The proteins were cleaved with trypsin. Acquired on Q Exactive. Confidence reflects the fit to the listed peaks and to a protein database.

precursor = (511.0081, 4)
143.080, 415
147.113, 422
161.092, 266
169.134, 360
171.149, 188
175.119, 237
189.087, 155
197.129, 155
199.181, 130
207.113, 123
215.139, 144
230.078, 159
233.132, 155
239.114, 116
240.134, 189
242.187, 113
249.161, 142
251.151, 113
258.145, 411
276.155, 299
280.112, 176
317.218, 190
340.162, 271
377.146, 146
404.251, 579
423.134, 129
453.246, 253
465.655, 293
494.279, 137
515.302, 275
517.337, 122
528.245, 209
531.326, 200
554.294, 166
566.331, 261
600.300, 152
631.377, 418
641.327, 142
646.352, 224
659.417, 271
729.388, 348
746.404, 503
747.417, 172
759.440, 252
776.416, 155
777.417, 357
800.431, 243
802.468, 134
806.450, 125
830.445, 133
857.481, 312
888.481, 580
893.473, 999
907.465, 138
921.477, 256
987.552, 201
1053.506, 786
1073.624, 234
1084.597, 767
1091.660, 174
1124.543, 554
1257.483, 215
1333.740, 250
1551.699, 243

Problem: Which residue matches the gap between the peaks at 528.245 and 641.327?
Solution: The gap comes to 113.082. The residue that fits is leucine or isoleucine (L/I), residue mass 113.084.

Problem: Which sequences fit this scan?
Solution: STTTHILYAC[+57.0215]FDNIKEK - 0.99

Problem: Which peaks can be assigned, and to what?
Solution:
y(1): 147.11
a(2): 161.09
b(2): 189.09
y(2)-H2O: 258.15
y(2): 276.16
int TTH: 340.16
int FDN: 377.15
y(3): 404.25
int C[+57.0215]FD: 423.13
int TTHI: 453.25
y(4): 517.34
b(5): 528.25
y(5): 631.38
b(6): 641.33
y(6): 746.40
y(7): 893.47
y(8): 1053.51
y(9): 1124.54
Probable second peptide in the scan: LKMEIESQPVELDKVER (4+, m/z 511.53): y(1) 175.12, b(2) 242.19, y(4) 531.33, y(5) 646.35, y(6) 759.44, y(7) 888.48, y(8) 987.55, y(9) 1084.60